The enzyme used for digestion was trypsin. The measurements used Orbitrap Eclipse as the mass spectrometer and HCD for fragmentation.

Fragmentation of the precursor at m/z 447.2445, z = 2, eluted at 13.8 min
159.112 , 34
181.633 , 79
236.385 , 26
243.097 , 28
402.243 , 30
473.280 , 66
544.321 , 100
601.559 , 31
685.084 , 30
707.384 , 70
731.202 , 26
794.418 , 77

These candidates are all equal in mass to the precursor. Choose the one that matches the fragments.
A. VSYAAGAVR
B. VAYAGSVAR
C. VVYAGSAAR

Answer: A (VSYAAGAVR). b and y ions matched to peaks: 5 for A, 1 for B and 1 for C.

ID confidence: near certain
Interpreted peaks:
159.112,a2
402.243,y4
473.280,y5
544.321,y6
707.384,y7
794.418,y8